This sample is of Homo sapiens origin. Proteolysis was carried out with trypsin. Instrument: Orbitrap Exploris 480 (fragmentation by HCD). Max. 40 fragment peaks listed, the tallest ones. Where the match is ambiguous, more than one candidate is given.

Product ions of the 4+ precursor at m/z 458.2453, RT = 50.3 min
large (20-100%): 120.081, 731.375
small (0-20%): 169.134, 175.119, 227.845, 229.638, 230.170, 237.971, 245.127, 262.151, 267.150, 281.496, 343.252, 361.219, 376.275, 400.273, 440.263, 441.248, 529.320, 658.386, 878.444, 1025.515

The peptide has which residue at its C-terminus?
Residue: arginine (R).

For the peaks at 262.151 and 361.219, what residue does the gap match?
The distance between the peaks is 99.068, which fits the residue mass of valine (V), 99.068.

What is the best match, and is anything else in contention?
[+229.1629]-IGESDFFFTVPVSR [0.99]

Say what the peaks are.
[(175.119, "y_1 +R"), (262.151, "y_2 +S"), (361.219, "y_3 +V"), (229.638, "y_4²⁺ +P"), (658.386, "y_6 +TV"), (343.252, "b_1 +[+229.1629]-I"), (400.273, "b_2 +G"), (529.320, "b_3 +E"), (731.375, "b_5 +SD"), (878.444, "b_6 +F"), (1025.515, "b_7 +F"), (245.127, "y_2-NH3"), (440.263, "y_4-H2O"), (441.248, "y_4-NH3"), (120.081, "imm. F"), (230.170, "cleaved tag")]

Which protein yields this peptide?
Retinol-binding protein 3 (RBP3, P10745), residues 271 to 284.